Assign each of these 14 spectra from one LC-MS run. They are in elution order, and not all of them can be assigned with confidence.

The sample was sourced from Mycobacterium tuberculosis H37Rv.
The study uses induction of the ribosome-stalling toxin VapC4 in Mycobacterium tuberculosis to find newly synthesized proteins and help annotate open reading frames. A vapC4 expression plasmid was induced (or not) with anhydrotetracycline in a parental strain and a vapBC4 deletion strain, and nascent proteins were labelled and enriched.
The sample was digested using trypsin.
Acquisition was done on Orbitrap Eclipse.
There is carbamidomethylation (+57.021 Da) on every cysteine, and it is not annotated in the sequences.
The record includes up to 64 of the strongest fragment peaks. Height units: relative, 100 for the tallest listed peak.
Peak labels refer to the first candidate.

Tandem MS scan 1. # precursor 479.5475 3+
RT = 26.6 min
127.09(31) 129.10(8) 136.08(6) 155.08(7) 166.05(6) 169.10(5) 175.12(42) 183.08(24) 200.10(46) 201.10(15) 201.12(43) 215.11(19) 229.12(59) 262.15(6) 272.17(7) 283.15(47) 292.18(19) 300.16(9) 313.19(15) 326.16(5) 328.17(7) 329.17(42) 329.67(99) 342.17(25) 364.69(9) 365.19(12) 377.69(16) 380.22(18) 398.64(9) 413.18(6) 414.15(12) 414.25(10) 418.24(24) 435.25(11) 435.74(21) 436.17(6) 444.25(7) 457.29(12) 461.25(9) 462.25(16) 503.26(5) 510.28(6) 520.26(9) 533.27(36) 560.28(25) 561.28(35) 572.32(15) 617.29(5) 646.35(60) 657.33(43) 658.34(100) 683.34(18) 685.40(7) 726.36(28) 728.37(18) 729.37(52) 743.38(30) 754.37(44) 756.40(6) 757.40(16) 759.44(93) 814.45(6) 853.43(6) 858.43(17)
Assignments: y1 175.12, y2 272.17, y4 457.29, y5 572.32, y6 685.40, y7 814.45
Top candidate: CGSCSAEIN(+0.98)GKPR
Certainty: probable
Mods: deamidation on N9
Elemental formula: C55H93N19O22S2
Explained intensity: 6%
Measured neutral mass: 1435.621 Da

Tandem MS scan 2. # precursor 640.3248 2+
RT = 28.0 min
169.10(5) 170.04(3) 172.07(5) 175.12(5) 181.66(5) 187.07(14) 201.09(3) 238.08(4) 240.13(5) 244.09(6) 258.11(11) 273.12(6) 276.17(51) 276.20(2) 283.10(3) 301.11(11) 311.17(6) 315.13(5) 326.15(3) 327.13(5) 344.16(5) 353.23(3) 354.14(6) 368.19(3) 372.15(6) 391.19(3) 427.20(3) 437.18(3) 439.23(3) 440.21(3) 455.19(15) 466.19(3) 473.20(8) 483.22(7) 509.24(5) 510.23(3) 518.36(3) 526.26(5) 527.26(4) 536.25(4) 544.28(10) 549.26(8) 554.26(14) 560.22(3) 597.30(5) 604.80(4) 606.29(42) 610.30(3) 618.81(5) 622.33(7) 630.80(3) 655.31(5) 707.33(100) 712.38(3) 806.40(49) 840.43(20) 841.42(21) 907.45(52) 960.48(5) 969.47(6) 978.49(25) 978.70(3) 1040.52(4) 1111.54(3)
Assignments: y1 175.12, y6 544.28, y9 840.43, y10 969.47, y11 1040.52, y12 1111.54, y13(2+) 604.80, b2 169.10, b3 240.13, b4 311.17, b5 440.21, y6-H2O 526.26, y6-NH3 527.26, y7-NH3 655.31
Top candidate: APAAQ(+0.98)PAQPGSAGR
Certainty: uncertain
Competing matches: APAAQPAQ(+0.98)PGSAGR [outside chance]
The doubt is over which residue is modified.
Measured neutral mass: 1278.635 Da

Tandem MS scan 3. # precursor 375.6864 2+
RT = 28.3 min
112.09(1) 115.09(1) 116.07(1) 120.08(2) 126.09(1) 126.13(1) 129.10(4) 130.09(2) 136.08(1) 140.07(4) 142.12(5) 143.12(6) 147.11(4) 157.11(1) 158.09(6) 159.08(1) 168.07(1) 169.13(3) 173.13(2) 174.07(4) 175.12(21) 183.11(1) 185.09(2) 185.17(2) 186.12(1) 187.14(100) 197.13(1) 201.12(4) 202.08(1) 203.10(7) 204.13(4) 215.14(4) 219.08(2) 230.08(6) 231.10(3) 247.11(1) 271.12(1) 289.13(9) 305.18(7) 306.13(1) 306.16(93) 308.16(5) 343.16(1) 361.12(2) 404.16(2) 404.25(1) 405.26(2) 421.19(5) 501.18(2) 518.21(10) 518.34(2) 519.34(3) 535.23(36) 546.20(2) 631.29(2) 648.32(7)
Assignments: y1 175.12, y2 306.16, y6 648.32, b2 159.08, b4 343.16, y1-H2O 157.11, y1-NH3 158.09, y2-NH3 289.13, y6-NH3 631.29, imm. R-NH3 112.09
Top candidate: TGSPTMR via the M+1 peak
Certainty: probable
Mods: none
Elemental formula: C29H52N10O11S
Explained intensity: 35%
Measured neutral mass: 749.358 Da (M+1 peak)

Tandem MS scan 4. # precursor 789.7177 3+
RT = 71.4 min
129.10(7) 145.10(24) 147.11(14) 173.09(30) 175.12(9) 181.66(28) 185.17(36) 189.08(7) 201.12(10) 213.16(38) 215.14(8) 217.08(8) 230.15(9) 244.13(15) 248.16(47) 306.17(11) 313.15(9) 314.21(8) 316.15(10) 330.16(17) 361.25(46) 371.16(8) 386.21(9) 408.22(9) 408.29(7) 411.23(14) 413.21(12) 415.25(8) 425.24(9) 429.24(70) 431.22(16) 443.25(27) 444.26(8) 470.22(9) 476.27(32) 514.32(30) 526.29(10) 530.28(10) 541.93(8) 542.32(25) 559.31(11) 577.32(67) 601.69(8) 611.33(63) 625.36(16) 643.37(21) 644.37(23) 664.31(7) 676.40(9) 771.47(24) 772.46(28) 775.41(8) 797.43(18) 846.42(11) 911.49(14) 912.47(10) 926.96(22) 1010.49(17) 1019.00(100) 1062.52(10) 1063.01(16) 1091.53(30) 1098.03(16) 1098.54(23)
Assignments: y1 175.12, y3 386.21, y6 611.33, y6(2+) 306.17, y8 797.43, y9 911.49, y18(2+) 926.96, y20(2+) 1019.00, y21(2+) 1062.52, y22(2+) 1098.03, b2 173.09, b3 244.13, y20-NH3(2+) 1010.49, b4-H2O 313.15, a2 145.10, y21(2+) isotope 1063.01
Top candidate: TAASPSPSRPQSSSN(+0.98)NSVPGAPNR
Certainty: uncertain
Competing matches: TAASPSPSRPQ(+0.98)SSSNNSVPGAPNR [outside chance]; TAASPSPSRPQSSSNN(+0.98)SVPGAPNR [outside chance]
The doubt is over which residue is modified.
Measured neutral mass: 2366.131 Da

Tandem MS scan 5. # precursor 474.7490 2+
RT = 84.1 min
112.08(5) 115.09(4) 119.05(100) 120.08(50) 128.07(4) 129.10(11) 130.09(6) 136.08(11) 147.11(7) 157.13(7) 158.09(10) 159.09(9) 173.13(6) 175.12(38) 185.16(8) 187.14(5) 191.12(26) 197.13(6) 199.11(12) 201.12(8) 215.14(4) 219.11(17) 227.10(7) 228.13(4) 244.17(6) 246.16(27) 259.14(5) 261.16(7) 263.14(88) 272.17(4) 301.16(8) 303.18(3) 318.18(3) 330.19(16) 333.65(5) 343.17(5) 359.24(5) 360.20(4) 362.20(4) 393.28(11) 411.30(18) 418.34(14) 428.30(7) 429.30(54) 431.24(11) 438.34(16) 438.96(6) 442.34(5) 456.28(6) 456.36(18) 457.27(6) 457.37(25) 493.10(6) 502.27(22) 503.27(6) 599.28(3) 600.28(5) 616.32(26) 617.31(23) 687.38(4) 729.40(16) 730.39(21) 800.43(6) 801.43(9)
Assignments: y1 175.12, y2 246.16, y3 360.20, y4 431.24, y5 502.27, y6 617.31, y7 730.39, y8 801.43, b2 219.11, y1-NH3 158.09, y3-NH3 343.17, y6-NH3 600.28, a2 191.12, imm. F 120.08
Top candidate: FALN(+0.98)AANAR
Certainty: probable
Mods: deamidation on N4
Elemental formula: C41H65N13O13
Explained intensity: 30%
Measured neutral mass: 947.483 Da

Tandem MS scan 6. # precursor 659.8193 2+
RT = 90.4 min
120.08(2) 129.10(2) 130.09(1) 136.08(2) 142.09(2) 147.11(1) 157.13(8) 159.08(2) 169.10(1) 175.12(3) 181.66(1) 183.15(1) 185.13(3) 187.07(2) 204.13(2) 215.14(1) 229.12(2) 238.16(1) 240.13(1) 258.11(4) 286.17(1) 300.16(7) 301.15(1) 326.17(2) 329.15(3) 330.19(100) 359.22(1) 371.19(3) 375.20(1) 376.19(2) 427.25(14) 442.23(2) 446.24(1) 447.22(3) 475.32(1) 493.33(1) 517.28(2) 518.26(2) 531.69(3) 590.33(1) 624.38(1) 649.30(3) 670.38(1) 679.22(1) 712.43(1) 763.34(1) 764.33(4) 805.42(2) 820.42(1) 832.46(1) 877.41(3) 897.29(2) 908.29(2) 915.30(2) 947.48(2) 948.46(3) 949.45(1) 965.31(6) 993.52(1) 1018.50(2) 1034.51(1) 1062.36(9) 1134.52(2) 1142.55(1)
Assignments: y1 147.11, y2 204.13, y4 376.19, y5 447.22, y6 518.26, y7 649.30, y8 764.33, y9 877.41, y10 948.46, y12 1134.52, b2 185.13, b3 300.16, b4 371.19, b5 442.23, y1-H2O 129.10, y1-NH3 130.09, y3-H2O 301.15, a2 157.13
Top candidate: ALDAAIDMAAGN(+0.98)GK
Certainty: uncertain
Measured neutral mass: 1317.624 Da

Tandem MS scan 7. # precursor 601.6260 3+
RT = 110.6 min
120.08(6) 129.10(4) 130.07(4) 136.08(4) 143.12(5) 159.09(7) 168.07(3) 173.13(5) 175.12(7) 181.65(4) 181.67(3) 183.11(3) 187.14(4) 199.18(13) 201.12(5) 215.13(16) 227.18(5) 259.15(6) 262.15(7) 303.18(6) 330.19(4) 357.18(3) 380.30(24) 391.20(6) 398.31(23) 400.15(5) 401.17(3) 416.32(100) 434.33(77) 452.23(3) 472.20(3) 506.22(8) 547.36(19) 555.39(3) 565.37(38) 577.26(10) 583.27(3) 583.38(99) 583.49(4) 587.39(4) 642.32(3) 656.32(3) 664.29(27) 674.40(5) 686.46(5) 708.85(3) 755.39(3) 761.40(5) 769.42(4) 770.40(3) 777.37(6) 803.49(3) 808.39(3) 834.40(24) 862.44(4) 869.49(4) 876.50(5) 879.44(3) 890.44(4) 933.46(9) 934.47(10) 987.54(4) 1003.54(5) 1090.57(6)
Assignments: y1 175.12, y4 452.23, y7 808.39, y8 879.44, y13(2+) 708.85, imm. Y 136.08, imm. W 159.09
Top candidate: WAQLTADHADQLGGYR via the M+1 peak
Certainty: uncertain
Measured neutral mass: 1801.856 Da (M+1 peak)

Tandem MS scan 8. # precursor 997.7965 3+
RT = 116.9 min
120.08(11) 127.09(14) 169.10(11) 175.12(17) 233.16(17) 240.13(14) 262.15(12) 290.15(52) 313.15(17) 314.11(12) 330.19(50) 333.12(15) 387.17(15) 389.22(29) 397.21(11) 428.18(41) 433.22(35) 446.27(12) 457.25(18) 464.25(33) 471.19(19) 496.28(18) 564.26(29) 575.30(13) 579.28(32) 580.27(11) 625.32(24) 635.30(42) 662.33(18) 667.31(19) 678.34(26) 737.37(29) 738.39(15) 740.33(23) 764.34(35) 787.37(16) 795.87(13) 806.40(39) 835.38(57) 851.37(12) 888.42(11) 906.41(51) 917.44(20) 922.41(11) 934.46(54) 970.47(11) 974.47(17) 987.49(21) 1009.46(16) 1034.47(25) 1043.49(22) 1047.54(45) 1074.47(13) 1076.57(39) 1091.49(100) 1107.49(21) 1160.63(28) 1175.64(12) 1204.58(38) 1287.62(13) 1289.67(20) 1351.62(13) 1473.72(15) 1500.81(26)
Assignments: y1 175.12, y2 262.15, y4 433.22, y5 564.26, y6 635.30, y7 764.34, y8 835.38, y9 906.41, y10 1034.47, y11 1091.49, y12 1204.58, y13 1351.62, y16(2+) 795.87, y21(2+) 1009.46, b2 290.15, b3 389.22, b4 575.30, b5 662.33, b8 974.47, y11-NH3 1074.47, y13-CH4SO 1287.62, y13-H2O(2+) 667.31, int(PA) 169.10, int(PAA) 240.13, int(PTN) 313.15, int(PAAM(+15.99)) 387.17, int(PGASD) 428.18
Top candidate: VW(+3.99)VWSPTNPGASDPAAM(+15.99)IGQAAEAMGNSR
Certainty: probable
Mods: oxidation to kynurenine on W2 and oxidation on M17
Elemental formula: C127H195N37O43S2
Explained intensity: 48%
Measured neutral mass: 2990.368 Da

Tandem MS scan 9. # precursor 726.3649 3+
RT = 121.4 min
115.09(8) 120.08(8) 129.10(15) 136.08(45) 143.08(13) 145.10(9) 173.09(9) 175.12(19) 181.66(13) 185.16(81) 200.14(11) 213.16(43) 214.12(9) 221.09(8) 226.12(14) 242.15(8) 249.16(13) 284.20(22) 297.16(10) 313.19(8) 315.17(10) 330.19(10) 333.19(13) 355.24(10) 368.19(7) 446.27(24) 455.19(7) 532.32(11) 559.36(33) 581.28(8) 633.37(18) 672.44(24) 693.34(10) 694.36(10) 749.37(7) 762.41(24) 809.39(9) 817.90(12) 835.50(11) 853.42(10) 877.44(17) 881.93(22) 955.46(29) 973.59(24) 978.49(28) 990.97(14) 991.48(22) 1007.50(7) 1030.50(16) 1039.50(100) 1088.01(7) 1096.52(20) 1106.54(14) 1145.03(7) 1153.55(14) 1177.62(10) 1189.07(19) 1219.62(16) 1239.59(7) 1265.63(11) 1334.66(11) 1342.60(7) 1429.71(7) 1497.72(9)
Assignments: y1 175.12, y3 333.19, y4 446.27, y5 559.36, y6 672.44, y7 835.50, y11 1265.63, y18(2+) 1007.50, b2 221.09, b7 749.37, b12 1342.60, imm. Y 136.08
Top candidate: YGGTEIKYN(+0.98)GEEYLILSAR
Certainty: probable
Mods: deamidation on N9
Elemental formula: C98H149N23O33
Explained intensity: 20%
Measured neutral mass: 2176.073 Da

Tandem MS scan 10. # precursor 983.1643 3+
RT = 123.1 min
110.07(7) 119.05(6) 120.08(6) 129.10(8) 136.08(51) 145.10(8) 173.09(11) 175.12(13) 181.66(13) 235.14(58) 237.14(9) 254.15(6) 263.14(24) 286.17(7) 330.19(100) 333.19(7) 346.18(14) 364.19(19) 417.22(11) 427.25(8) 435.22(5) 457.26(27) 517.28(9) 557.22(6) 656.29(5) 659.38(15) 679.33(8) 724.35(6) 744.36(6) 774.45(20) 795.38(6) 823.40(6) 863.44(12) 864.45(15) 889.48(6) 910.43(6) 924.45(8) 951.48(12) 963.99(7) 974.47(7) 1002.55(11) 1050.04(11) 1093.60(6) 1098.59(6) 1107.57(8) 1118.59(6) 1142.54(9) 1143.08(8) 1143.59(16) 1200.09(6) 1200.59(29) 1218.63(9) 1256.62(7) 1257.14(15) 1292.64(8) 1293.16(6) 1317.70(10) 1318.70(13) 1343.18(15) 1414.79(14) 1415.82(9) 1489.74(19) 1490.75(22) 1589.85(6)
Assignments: y1 175.12, y3 333.19, y7 774.45, y8 889.48, y9 1002.55, y11 1218.63, y12 1317.70, y14 1489.74, y16(2+) 863.44, y23(2+) 1200.09, y24(2+) 1256.62, b2 263.14, b3 364.19, b4 435.22, b23(2+) 1200.59, b3-H2O 346.18, b4-H2O 417.22, a2 235.14, int(TA-CO) 145.10, int(TA) 173.09, int(VH) 237.14, imm. H 110.07, imm. Y 136.08, y12 isotope 1318.70, y14 isotope 1490.75
Top candidate: YVTAIDADTATVHVGDVTDLDVQTLTGR via the M+1 peak
Certainty: secure
Mods: none
Elemental formula: C126H204N34O47
Explained intensity: 48%
Measured neutral mass: 2946.471 Da (M+1 peak)

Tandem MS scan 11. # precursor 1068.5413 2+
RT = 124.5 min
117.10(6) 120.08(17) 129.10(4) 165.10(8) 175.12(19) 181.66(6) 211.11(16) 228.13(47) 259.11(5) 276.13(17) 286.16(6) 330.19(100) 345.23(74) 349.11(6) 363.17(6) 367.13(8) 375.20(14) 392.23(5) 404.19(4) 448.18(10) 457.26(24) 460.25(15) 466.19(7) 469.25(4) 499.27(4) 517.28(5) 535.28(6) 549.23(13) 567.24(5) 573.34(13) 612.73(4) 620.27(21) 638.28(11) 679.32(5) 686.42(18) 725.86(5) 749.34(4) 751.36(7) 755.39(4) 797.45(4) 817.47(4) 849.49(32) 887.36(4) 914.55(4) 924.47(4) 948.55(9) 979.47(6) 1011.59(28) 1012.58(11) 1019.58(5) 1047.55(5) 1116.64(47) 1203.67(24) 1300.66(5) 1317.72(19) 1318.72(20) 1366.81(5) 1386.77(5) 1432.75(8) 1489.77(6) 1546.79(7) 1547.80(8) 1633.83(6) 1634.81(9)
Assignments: y1 175.12, y3 345.23, y4 460.25, y5 573.34, y6 686.42, y7 849.49, y8 948.55, y10 1116.64, y11 1203.67, y12 1317.72, y13 1432.75, y14 1489.77, y15 1546.79, y16 1633.83, b2 228.13, b3 375.20, b2-NH3 211.11, int(QF) 276.13, int(FQS) 363.17, int(QFQ) 404.19, imm. F 120.08, y12 isotope 1318.72, y15 isotope 1547.80
Top candidate: VQFQSGGN(+0.98)NSPAVYLLDGLR
Certainty: favoured
Competing matches: VQFQSGGNN(+0.98)SPAVYLLDGLR [outside chance]
The doubt is over which residue is modified.
Measured neutral mass: 2135.068 Da

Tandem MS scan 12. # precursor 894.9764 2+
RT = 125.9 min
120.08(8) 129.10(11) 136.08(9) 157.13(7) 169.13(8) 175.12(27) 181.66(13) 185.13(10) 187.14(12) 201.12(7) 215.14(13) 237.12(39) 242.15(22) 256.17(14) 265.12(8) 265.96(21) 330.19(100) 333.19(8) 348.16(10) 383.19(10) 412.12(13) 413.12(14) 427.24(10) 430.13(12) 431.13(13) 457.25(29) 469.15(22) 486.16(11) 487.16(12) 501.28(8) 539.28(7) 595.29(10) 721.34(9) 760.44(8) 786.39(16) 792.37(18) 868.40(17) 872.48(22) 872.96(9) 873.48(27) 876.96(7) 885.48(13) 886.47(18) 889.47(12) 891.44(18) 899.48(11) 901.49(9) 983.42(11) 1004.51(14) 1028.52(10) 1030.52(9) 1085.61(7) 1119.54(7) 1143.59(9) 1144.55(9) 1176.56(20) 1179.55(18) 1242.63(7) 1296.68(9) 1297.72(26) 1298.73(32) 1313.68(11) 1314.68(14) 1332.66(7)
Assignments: y1 175.12, y3 333.19, y7 760.44, y8 889.47, y9 1004.51, b2 185.13, b3 256.17, b9 899.48, b10 1028.52, y10-NH3 1143.59, y11-NH3 1242.63, y12-NH3 1313.68, a2 157.13, parent-H2O(2+) 885.48, y12-NH3 isotope 1314.68
Top candidate: LAAMAAVRDEVNTLSAR via the M+1 peak
Certainty: probable
Mods: none
Elemental formula: C74H130N24O25S
Explained intensity: 18%
Measured neutral mass: 1787.938 Da (M+1 peak)

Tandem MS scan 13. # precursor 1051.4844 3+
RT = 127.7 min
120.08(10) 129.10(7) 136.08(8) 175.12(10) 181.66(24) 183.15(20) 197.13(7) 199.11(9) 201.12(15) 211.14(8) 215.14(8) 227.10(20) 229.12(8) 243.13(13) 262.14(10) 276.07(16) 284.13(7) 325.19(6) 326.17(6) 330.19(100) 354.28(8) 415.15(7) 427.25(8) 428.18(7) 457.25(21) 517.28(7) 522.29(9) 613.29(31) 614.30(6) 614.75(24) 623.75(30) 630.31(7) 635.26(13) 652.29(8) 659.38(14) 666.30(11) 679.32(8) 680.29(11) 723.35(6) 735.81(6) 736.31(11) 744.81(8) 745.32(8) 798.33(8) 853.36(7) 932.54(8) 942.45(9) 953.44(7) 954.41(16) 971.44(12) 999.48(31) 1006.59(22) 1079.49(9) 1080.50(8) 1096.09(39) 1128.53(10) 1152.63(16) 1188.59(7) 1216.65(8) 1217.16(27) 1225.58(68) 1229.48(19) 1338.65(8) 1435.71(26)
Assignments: y2 262.14, y4 522.29, y5(2+) 326.17, y8 942.45, y9 999.48, y10 1128.53, y11 1225.58, y11(2+) 613.29, y12 1338.65, y13 1435.71, b7 652.29, b10 971.44, b12(2+) 623.75, b13(2+) 680.29, b14(2+) 744.81, y1-H2O 129.10, b7-NH3 635.26, b8-NH3 798.33, b9-NH3(2+) 428.18, b10-H2O 953.44, b10-NH3 954.41, b12-NH3 1229.48, b12-H2O(2+) 614.75, b14-H2O(2+) 735.81, b14-NH3(2+) 736.31, int(PL-CO) 183.15, int(EP-CO) 199.11, int(DI-CO) 201.12, int(PL) 211.14, int(IE-CO) 215.14, int(EP) 227.10, int(DI) 229.12, int(IE) 243.13, int(CD) 276.07, int(PEG) 284.13, imm. F 120.08, imm. Y 136.08
Top candidate: QSGGHGQYGVCDIEVEPLPEGSGFEFLDK via the M+1 peak
Certainty: secure
Mods: only the fixed ones
Elemental formula: C138H203N35O48S
Explained intensity: 57%
Measured neutral mass: 3151.431 Da (M+1 peak)

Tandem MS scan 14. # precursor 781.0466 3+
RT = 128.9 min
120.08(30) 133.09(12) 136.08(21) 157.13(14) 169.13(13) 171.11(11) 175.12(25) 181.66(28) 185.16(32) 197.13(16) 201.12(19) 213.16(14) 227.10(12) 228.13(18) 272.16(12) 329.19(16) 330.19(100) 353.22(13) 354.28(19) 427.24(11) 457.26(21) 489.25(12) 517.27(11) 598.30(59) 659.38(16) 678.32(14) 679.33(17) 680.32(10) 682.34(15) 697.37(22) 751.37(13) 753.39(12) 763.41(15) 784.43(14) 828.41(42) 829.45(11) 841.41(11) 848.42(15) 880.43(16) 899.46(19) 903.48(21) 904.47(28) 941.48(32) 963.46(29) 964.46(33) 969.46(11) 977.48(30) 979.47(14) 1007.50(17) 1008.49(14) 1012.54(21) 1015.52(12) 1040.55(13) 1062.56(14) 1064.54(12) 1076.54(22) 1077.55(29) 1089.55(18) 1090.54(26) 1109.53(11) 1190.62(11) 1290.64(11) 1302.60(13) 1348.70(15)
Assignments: y6 751.37, y7 880.43, y8 977.48, y8(2+) 489.25, a2 201.12
Top candidate: LDTLMPQLTAMM(+15.99)PEMIQTMK via the M+2 peak
Certainty: outside chance
Competing matches: LDTLMPQLTAM(+15.99)MPEMIQTMK via the M+2 peak [outside chance]; LDTLM(+15.99)PQLTAMMPEMIQTMK via the M+2 peak [outside chance]
The doubt is over which residue is modified.
Measured neutral mass: 2340.118 Da (M+2 peak)